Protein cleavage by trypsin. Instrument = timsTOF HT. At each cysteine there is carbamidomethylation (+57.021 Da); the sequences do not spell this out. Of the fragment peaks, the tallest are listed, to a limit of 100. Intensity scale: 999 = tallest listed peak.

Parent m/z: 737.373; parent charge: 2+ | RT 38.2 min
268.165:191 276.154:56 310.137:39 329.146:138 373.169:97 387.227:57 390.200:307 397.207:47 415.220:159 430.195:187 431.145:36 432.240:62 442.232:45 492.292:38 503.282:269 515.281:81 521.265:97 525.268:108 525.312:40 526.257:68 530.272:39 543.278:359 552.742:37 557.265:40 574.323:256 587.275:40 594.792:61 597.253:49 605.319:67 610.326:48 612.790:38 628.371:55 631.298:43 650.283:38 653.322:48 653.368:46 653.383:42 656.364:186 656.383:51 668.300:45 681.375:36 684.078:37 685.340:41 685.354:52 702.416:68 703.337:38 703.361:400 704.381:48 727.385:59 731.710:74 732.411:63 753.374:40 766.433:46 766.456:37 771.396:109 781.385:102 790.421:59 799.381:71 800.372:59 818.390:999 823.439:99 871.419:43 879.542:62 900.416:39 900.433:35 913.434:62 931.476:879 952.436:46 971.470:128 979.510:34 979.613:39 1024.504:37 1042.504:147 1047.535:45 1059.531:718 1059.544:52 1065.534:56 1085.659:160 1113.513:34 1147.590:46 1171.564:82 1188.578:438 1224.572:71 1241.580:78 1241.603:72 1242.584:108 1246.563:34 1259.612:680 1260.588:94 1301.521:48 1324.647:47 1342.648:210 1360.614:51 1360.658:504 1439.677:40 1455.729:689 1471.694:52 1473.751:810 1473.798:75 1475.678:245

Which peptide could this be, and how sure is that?
* ITAEQLDEAINEK [secure]

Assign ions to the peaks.
b(3)-H2O at 268.17 | y(2) at 276.15 | int. AEQ at 329.15 | y(3)-NH3 at 373.17 | a(4) at 387.23 | y(3) at 390.20 | b(4)-H2O at 397.21 | b(4) at 415.22 | int. TAEQ at 430.20 | int. AEQL at 442.23 | y(4) at 503.28 | a(5) at 515.28 | y(9)-H2O++ at 521.27 | b(5)-H2O at 525.27 | b(5)-NH3 at 526.26 | y(9)++ at 530.27 | b(5) at 543.28 | y(5) at 574.32 | y(10)++ at 594.79 | a(6) at 628.37 | b(6) at 656.36 | y(6)-H2O at 685.35 | y(6) at 703.36 | b(7)-H2O at 753.37 | b(7) at 771.40 | y(7)-H2O at 800.37 | y(7) at 818.39 | b(8) at 900.43 | y(8) at 931.48 | b(9) at 971.47 | y(9)-NH3 at 1042.50 | y(9) at 1059.53 | y(10)-NH3 at 1171.56 | y(10) at 1188.58 | y(11)-H2O at 1241.60 | y(11)-NH3 at 1242.58 | y(11) at 1259.61 | y(12)-H2O at 1342.65 | y(12) at 1360.66 | precursor at 1473.75

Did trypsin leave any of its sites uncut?
It has none.